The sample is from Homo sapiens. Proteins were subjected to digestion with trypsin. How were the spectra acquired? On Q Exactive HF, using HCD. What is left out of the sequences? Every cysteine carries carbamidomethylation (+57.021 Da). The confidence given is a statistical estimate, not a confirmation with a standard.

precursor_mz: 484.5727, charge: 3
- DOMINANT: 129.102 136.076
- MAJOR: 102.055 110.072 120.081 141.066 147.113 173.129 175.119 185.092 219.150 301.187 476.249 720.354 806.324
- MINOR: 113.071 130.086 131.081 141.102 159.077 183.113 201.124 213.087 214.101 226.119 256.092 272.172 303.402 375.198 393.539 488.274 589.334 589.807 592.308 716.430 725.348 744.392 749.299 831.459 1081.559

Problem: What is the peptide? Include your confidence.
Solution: GTDPSYDSSLKPGK, probability 99%

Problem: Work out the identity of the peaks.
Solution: y1 = 147.11 | y3 = 301.19 | y7 = 716.43 | y8 = 831.46 | y10 = 1081.56 | y11++ = 589.81 | y11+++ = 393.54 | b2 = 159.08 | y1-H2O = 129.10 | y1-NH3 = 130.09 | b2-H2O = 141.07 | b3-H2O = 256.09 | a2 = 131.08 | imm Y = 136.08